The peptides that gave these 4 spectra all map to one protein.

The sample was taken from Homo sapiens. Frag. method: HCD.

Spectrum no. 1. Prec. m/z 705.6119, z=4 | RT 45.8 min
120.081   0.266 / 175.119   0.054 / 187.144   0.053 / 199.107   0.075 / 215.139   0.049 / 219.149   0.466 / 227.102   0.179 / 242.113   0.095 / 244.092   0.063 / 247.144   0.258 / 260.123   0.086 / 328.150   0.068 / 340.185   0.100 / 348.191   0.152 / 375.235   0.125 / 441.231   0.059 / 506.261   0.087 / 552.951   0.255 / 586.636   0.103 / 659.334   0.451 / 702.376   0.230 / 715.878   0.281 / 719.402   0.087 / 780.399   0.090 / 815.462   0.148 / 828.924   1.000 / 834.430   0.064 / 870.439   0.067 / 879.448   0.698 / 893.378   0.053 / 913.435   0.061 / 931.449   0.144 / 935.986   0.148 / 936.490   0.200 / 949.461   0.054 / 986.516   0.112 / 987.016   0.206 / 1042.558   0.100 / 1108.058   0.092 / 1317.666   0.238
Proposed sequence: VFTSAVDQTITPELPEEKDKTDSLR, high, 99%
Peaks accounted for:
120.081,imm F
175.119,y1
187.144,internal TI-CO
199.107,internal TP
215.139,internal TI
219.149,a2
227.102,internal PE
242.113,internal TSA-H2O
244.092,internal DQ
247.144,b2
260.123,internal TSA
328.150,internal TPE
340.185,internal PEL
348.191,b3
375.235,y3
441.231,internal ITPE
506.261,b5
552.951,y14+++
586.636,y15+++
659.334,y11++
702.376,y6-NH3
715.878,y12++
719.402,y6
780.399,y13++
828.924,y14++
834.430,y7
870.439,y15-H2O++
879.448,y15++
931.449,b9-H2O
935.986,y16++
936.490,y16++ 13C
949.461,b9
986.516,y17++
987.016,y17++ 13C
1108.058,y19++
1317.666,y11

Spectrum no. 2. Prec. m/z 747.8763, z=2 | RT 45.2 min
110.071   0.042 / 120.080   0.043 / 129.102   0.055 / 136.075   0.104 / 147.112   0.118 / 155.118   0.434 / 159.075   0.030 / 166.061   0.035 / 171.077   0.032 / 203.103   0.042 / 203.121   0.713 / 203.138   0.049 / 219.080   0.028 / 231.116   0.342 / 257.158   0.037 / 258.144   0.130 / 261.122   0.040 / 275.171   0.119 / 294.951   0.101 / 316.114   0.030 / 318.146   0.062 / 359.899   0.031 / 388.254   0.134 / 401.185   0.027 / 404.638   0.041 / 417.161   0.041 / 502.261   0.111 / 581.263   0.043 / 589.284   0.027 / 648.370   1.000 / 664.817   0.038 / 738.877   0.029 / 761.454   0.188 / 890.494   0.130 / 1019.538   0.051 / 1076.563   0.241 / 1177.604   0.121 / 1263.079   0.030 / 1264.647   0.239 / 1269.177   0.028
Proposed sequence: VMSTGEEIPYLQK, high, 99%
Peaks accounted for:
129.102,y1-H2O
136.075,imm Y
147.112,y1
159.075,internal TG
203.121,a2
219.080,internal MS
231.116,b2
257.158,y2-H2O
258.144,y2-NH3
261.122,internal PY
275.171,y2
316.114,internal GEE
318.146,b3
388.254,y3
401.185,b4-H2O
417.161,internal TGEE
502.261,internal PYLQ
648.370,y5
738.877,precursor-H2O++
761.454,y6
890.494,y7
1019.538,y8
1076.563,y9
1177.604,y10
1264.647,y11

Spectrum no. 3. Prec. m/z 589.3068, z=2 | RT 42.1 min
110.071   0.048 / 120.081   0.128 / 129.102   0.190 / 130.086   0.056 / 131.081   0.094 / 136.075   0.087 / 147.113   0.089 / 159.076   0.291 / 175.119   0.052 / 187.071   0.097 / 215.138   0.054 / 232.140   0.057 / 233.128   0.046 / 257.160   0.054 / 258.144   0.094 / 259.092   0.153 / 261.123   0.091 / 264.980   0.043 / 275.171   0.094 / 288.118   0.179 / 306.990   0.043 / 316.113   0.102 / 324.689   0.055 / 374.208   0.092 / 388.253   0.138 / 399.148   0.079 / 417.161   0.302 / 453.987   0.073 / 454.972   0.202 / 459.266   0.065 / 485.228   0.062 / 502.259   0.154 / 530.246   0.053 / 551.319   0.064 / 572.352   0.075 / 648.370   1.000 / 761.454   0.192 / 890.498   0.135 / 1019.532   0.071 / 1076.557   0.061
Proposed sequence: TGEEIPYLQK, high, 99%
Peaks accounted for:
129.102,y1-H2O
130.086,y1-NH3
131.081,a2
136.075,imm Y
147.113,y1
159.076,b2
187.071,internal GE
233.128,internal PY-CO
257.160,y2-H2O
258.144,y2-NH3
259.092,internal EE
261.123,internal PY
275.171,y2
288.118,b3
316.113,internal GEE
324.689,y5++
374.208,internal IPY
388.253,y3
399.148,b4-H2O
417.161,b4
530.246,b5
551.319,y4
648.370,y5
761.454,y6
890.498,y7
1019.532,y8
1076.557,y9

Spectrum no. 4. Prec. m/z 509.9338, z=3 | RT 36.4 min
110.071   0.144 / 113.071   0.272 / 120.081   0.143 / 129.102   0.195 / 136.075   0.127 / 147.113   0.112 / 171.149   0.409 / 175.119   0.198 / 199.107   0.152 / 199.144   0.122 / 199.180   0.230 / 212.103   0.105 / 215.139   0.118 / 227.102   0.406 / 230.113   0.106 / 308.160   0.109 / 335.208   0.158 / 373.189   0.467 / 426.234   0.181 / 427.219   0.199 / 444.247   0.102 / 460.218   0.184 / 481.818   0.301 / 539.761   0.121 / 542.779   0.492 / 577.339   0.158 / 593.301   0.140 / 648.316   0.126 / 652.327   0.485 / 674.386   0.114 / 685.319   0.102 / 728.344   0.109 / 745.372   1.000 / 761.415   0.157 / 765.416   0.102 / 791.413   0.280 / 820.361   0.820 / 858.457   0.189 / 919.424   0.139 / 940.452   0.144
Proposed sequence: QTITPELPEEKDK, high, 99%
Peaks accounted for:
129.102,y1-H2O
147.113,y1
199.107,internal TP
212.103,b2-H2O
215.139,internal TI
227.102,internal PE
230.113,b2
373.189,y6++
426.234,b4-H2O
427.219,b4-NH3
444.247,b4
542.779,y9++
593.301,y10++
648.316,y5
652.327,b6-H2O
728.344,y6-NH3
745.372,y6
765.416,b7-H2O
858.457,y7

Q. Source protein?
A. Odontogenic ameloblast-associated protein (ODAM, A1E959).

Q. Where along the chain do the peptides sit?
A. VMSTGEEIPYLQK (215-227), TGEEIPYLQK (218-227), VFTSAVDQTITPELPEEKDKTDSLR (253-277), QTITPELPEEKDK (260-272).

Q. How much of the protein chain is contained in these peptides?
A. 38 out of 279 residues (14%).